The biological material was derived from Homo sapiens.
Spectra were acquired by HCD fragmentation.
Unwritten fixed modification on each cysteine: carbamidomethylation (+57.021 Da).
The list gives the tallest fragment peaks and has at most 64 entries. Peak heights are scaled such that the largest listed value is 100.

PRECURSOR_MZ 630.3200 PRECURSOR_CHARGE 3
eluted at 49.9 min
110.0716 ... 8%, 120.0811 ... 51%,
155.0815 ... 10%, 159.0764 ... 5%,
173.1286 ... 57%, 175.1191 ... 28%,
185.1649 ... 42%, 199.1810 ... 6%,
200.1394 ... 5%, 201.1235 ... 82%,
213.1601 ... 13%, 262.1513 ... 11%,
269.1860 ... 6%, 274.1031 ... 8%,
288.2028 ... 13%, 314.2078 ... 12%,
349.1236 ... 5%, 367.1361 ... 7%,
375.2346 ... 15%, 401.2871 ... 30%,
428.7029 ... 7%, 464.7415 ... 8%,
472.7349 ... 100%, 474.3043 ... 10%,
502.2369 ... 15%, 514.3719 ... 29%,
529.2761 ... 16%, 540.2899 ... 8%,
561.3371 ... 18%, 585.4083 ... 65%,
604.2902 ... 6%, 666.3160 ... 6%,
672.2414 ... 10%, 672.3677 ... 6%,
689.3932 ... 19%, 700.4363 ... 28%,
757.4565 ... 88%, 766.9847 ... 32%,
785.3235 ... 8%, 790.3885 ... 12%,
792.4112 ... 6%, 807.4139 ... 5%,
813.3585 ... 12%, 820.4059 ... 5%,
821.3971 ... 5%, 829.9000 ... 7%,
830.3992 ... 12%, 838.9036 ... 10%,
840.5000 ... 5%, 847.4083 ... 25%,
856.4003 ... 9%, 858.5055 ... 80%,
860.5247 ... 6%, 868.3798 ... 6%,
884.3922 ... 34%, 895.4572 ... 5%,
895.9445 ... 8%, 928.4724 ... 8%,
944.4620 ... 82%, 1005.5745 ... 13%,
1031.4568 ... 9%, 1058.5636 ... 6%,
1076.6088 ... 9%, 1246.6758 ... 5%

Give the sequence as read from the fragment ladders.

The precursor ion at m/z 630.3200 carries charge 3+, so its neutral mass is 1887.938 Da.

y ladder, read from the C-terminal end, beginning with water plus a proton (19.018):
y1 175.1191: +156.1013 = R
y2 288.2028: +113.0837 = L/I
y3 401.2871: +113.0843 = L/I
y4 514.3719: +113.0848 = L/I
y5 585.4083: +71.0364 = A
y6 700.4363: +115.0280 = D
y7 757.4565: +57.0202 = G
y8 858.5055: +101.0490 = T
y9 1005.5745: +147.0690 = F
y10 1076.6088: +71.0343 = A
Gap between the last y ion and the whole peptide (MH+): 812.34 = a stretch of undetermined residues

For the b series, read from the N-terminus and start from a proton (1.007):
b2 213.1601: +212.1528 = perhaps L/I + V (order unknown)
b? 666.3160: +453.1559 = a stretch of undetermined residues
b? 813.3585: +147.0425 = M(+15.99)
b? 884.3922: +71.0337 = A
b? 1031.4568: +147.0646 = F

From these steps alone: <gap 212.1528><gap 453.1559>M[Oxidation]AFTGDALLLR. L = Leu or Ile.

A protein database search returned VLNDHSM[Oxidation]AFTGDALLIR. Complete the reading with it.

Gap 212.1528 -> VL (212.152)
Gap 453.1559 -> NDHS (453.161)
The peptide's calculated mass is 1887.951 Da.

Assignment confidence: strong
Assignments: 175.1191 -> y1+ | 288.2028 -> y2+ | 401.2871 -> y3+ | 514.3719 -> y4+ | 585.4083 -> y5+ | 700.4363 -> y6+ | 757.4565 -> y7+ | 858.5055 -> y8+ | 1005.5745 -> y9+ | 1076.6088 -> y10+ | 838.9036 -> y15++ | 895.4572 -> y16++ | 213.1601 -> b2+ | 666.3160 -> b6+ | 813.3585 -> b7+ | 884.3922 -> b8+ | 1031.4568 -> b9+ | 840.5000 -> y8-H2O+ | 1246.6758 -> y12-CH4SO+ | 829.9000 -> y15-H2O++ | 830.3992 -> y15-NH3++ | 185.1649 -> a2+ | 856.4003 -> a8+ | 159.0764 -> internal TG | 274.1031 -> internal TGD | 367.1361 -> internal NDH | 110.0716 -> imm. H | 120.0811 -> imm. F